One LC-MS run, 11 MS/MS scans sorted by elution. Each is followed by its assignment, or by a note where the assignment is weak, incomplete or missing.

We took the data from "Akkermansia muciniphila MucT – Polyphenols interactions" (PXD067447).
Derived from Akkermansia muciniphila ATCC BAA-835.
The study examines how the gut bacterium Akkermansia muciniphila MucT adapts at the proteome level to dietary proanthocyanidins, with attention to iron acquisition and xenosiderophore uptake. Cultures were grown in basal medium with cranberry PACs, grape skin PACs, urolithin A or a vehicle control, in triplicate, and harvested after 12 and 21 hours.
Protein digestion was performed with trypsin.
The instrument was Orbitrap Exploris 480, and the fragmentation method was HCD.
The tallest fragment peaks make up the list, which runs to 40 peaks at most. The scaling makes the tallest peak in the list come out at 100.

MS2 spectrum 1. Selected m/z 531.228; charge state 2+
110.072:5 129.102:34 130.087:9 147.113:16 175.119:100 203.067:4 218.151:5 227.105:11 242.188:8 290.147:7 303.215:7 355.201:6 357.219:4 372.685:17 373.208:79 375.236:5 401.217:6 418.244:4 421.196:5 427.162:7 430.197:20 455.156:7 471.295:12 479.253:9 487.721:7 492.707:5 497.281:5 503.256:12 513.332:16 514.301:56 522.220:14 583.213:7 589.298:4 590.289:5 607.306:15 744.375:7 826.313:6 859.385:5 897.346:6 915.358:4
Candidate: SDDHQSSSAK
Conf.: high, 99%
Fragment annotation:
  110.072 immonium H
  129.102 y1-H2O
  130.087 y1-NH3
  147.113 y1
  203.067 b2
  218.151 y2
  372.685 y7^2+
  421.196 y8-H2O^2+
  427.162 a4
  430.197 y8^2+
  455.156 b4
  479.253 y5
  487.721 y9^2+
  522.220 precursor-H2O^2+
  583.213 b5
  589.298 y6-H2O
  590.289 y6-NH3
  607.306 y6
  744.375 y7
  826.313 b8-H2O
  859.385 y8
  897.346 b9-H2O
  915.358 b9

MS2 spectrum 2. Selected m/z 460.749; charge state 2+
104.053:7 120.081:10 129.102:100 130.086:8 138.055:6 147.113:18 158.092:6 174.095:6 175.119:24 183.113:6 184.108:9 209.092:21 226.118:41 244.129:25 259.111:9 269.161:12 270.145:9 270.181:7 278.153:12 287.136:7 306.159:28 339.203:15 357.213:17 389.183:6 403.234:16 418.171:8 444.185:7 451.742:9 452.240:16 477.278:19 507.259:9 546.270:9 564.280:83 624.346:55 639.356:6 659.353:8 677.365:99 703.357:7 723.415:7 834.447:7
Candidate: DKLGTQMK
Conf.: high, 99%
Fragment annotation:
  104.053 immonium M
  129.102 y1-H2O
  130.086 y1-NH3
  147.113 y1
  226.118 b2-H2O
  244.129 b2
  278.153 y2
  287.136 internal GTQ
  339.203 b3-H2O
  357.213 b3
  389.183 y3-NH3
  403.234 y7^2+
  451.742 precursor-H2O^2+
  507.259 y4
  546.270 y5-H2O
  564.280 y5
  659.353 y6-H2O
  677.365 y6

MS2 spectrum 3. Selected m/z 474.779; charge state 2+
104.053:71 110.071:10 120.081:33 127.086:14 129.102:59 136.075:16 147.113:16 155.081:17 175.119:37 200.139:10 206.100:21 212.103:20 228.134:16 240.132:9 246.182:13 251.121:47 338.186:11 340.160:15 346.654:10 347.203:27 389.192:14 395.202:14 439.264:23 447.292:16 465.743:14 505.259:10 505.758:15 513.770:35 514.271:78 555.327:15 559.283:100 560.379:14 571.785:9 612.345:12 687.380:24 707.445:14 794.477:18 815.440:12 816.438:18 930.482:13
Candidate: (+26)-AGSFLATKK
Conf.: low, 50%
Competing matches: something unlisted, low, 50%
Fragment annotation:
  120.081 immonium F
  127.086 a2
  129.102 y1-H2O
  147.113 y1
  155.081 b2
  447.292 y4
  560.379 y5
  707.445 y6
  794.477 y7

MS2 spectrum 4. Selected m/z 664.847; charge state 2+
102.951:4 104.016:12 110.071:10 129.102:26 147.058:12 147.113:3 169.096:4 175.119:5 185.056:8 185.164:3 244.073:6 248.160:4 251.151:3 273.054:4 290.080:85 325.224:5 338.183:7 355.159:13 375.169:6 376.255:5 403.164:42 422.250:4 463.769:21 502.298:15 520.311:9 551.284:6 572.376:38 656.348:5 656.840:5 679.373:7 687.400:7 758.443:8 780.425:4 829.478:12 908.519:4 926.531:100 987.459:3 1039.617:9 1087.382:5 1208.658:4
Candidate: C(pam)DLPAADPVKTK
Conf.: medium, 70%
Competing matches: something unlisted, very low, 30%
Fragment annotation:
  129.102 y1-H2O
  147.058 a1
  147.113 y1
  169.096 internal PA
  248.160 y2
  290.080 b2
  325.224 internal PVK
  355.159 internal PAAD
  375.169 a3
  376.255 y3
  403.164 b3
  463.769 y9^2+
  520.311 y10^2+
  551.284 internal PAADPV
  572.376 y5
  687.400 y6
  758.443 y7
  829.478 y8
  908.519 y9-H2O
  926.531 y9
  1039.617 y10

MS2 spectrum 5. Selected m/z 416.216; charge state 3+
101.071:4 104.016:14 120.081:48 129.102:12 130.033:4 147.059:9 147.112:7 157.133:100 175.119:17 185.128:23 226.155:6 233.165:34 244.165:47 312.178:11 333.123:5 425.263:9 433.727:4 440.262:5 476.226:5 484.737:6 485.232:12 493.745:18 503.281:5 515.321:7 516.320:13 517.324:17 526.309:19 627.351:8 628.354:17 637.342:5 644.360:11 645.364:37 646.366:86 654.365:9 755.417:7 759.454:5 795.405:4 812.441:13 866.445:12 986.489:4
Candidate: FIC(pam)GTQTLHR
Conf.: fairly high, 90%
Fragment annotation:
  101.071 immonium Q
  120.081 immonium F
  175.119 y1
  233.165 a2
  312.178 y2
  333.123 internal C(pam)GT
  425.263 y3
  484.737 y8-H2O^2+
  485.232 y8-NH3^2+
  493.745 y8^2+
  526.309 y4
  637.342 y5-NH3
  654.365 y5
  755.417 y6
  795.405 y7-NH3
  812.441 y7
  986.489 y8

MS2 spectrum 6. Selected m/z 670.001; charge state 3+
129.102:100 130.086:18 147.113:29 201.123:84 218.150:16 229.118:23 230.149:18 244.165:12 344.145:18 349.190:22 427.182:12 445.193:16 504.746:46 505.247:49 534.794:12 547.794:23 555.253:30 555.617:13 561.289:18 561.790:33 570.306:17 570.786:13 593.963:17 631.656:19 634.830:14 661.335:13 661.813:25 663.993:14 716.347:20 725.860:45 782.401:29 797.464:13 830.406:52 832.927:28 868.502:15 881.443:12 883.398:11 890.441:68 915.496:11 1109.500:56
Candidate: DLDTLKTDRQAC(pam)LDMAK
Conf.: medium, 65%
Competing matches: something unlisted, very low, 35%
Fragment annotation:
  129.102 y1-H2O
  130.086 y1-NH3
  147.113 y1
  201.123 a2
  218.150 y2
  229.118 b2
  230.149 internal KT
  344.145 b3
  349.190 y3
  427.182 b4-H2O
  445.193 b4
  555.617 y14^3+
  593.963 y15^3+
  631.656 y16^3+
  661.813 y11^2+
  663.993 precursor-H2O^3+
  716.347 b12^2+
  725.860 y12^2+
  782.401 y13^2+
  830.406 b14^2+
  832.927 y14^2+
  890.441 y15^2+

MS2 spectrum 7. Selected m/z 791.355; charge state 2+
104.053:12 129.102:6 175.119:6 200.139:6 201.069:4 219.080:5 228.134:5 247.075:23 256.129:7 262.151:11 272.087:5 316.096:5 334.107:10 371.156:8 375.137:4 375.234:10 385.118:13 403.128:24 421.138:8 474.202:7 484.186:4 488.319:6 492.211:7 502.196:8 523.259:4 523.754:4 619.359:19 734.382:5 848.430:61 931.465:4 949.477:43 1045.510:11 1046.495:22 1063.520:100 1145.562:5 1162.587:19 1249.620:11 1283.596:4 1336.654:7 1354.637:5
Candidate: unidentified

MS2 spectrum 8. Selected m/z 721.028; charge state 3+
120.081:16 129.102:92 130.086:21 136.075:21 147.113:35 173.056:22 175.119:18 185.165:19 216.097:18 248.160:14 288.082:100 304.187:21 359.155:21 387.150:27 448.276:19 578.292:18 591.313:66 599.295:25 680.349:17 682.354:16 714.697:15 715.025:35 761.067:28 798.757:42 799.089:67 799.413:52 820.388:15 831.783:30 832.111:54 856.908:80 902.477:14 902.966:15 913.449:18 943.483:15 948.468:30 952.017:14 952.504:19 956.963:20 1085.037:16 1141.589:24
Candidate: DAADLLRERDEELADLSTK via the M+1 peak
Conf.: fairly high, 85%
Competing matches: something unlisted, very low, 15%
Fragment annotation:
  129.102 y1-H2O
  130.086 y1-NH3
  147.113 y1
  248.160 y2
  448.276 y4
  578.292 b10^2+
  682.354 y18^3+
  714.697 precursor-H2O^3+
  715.025 precursor-NH3^3+
  856.908 b15^2+
  913.449 b16^2+
  943.483 y16-NH3^2+
  956.963 b17^2+

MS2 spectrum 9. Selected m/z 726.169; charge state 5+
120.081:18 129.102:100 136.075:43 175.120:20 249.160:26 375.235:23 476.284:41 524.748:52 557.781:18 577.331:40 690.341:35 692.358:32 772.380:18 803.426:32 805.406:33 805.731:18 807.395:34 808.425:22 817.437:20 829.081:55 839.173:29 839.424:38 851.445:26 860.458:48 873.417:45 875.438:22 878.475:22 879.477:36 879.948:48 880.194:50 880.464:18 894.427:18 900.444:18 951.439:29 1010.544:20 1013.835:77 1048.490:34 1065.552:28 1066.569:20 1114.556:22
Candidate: IKDC(pam)GGIDLQILGIGRTGHIGFNEPGSDDTTVTR
Conf.: very low, 35%
Competing matches: something unlisted, medium, 65%
Fragment annotation:
  120.081 immonium F
  175.120 y1
  375.235 y3
  476.284 y4
  524.748 y10^2+
  557.781 b10^2+
  577.331 y5
  692.358 y6
  817.437 b23^3+
  860.458 b24^3+
  873.417 b8
  951.439 y9
  1048.490 y10
  1114.556 b10

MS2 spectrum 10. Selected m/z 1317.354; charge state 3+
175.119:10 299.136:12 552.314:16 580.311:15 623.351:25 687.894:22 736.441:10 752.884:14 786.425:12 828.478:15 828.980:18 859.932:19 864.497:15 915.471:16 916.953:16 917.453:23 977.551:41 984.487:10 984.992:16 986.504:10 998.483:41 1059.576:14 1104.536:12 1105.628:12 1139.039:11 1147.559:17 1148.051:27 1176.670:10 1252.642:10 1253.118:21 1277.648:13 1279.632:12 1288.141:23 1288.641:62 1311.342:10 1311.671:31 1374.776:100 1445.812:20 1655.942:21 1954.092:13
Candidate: GRMKEAIEAYQNLVDNYPNSPLAPTAQLQIATLYR via the M+1 peak
Conf.: fairly high, 90%
Fragment annotation:
  175.119 y1
  299.136 internal PNS
  552.314 y4
  580.311 internal PNSPLA
  623.351 y5
  687.894 y12^2+
  736.441 y6
  752.884 b13^2+
  786.425 b7
  828.478 y15^2+
  828.980 y15^2+ iso1
  859.932 b15^2+
  864.497 y7
  915.471 b8
  916.953 b16^2+
  917.453 b16^2+ iso1
  977.551 y18^2+
  986.504 b9
  998.483 b17^2+
  1105.628 y9
  1139.039 b20-NH3^2+
  1147.559 b20^2+
  1148.051 b20^2+ iso1
  1176.670 y10
  1277.648 b11
  1279.632 b23-NH3^2+
  1288.141 b23^2+
  1288.641 b23^2+ iso1
  1311.342 precursor-NH3^3+
  1311.671 precursor-NH3^3+ iso1
  1374.776 y12
  1445.812 y13
  1655.942 y15
  1954.092 y18

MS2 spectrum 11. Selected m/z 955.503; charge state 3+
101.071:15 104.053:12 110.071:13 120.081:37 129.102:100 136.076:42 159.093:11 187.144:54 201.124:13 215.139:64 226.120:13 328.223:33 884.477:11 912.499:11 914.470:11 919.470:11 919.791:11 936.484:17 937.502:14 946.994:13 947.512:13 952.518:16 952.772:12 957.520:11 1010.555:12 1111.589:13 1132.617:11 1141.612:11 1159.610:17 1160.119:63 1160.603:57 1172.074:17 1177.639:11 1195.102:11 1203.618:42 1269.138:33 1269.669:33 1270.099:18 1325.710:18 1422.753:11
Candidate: TLLMSPAMVAAAALTGKVSDAREVFSLN(deam)
Conf.: medium, 75%
Competing matches: something unlisted, very low, 25%
Fragment annotation:
  104.053 immonium M
  120.081 immonium F
  187.144 a2
  201.124 internal SL
  215.139 b2
  328.223 b3
  919.470 y8-NH3
  936.484 y8
  1010.555 y20^2+
  1111.589 y22^2+
  1160.119 y23^2+
  1195.102 y24-NH3^2+
  1203.618 y24^2+
  1269.138 y25^2+